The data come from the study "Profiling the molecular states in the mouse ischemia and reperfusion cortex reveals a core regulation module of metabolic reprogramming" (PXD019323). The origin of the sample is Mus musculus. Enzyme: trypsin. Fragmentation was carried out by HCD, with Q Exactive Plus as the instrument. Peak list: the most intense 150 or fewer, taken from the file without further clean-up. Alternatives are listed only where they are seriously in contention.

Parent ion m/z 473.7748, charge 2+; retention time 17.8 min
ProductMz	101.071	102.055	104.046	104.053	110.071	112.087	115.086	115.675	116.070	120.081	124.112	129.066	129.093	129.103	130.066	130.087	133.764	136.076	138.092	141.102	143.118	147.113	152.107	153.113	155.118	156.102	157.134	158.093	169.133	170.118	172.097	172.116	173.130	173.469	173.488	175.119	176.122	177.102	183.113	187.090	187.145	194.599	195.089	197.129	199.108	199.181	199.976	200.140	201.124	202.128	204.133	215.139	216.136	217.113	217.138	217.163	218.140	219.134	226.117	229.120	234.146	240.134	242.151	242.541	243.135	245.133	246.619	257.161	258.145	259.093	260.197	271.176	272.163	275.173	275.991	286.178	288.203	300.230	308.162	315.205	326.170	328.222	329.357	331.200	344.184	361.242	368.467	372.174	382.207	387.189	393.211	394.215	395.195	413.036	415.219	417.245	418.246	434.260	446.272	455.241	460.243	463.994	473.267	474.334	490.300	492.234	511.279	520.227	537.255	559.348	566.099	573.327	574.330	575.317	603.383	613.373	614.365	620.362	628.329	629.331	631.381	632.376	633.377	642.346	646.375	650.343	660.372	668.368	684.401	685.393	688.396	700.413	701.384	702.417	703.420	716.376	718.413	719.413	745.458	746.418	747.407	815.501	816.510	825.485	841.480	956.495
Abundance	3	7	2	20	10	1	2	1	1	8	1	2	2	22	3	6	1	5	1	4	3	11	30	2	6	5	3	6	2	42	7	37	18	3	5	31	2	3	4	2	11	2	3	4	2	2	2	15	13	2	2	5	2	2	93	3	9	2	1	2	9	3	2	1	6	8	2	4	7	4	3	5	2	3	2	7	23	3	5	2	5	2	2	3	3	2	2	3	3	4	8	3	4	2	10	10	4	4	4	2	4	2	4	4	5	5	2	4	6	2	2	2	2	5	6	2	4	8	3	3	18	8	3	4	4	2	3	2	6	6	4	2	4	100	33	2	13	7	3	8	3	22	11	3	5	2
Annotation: 175.119 (y1) | 288.203 (y2) | 417.245 (y3) | 631.381 (y4) | 702.417 (y5) | 815.501 (y6) | 245.133 (b2) | 158.093 (y1-NH3) | 271.176 (y2-NH3) | 613.373 (y4-H2O) | 684.401 (y5-H2O) | 685.393 (y5-NH3) | 217.138 (a2) | 415.219 (internal AK(+86.04)E) | 102.055 (Imm-E) | 104.053 (Imm-M) | 112.087 (Imm-R-NH3) | 176.122 (y1 M+1) | 218.140 (a2 M+1) | 418.246 (y3 M+1) | 703.420 (y5 M+1) | 816.510 (y6 M+1)
Candidates, best first: {"MIAK(+86.04)EIR": 0.90}
Formula: C41H75N11O12S | Theoretical neutral mass: 945.5317 Da | Error: +3.5 ppm | Bond coverage: 6 of 6 | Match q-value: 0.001 | Order not fixed by the main ion series: none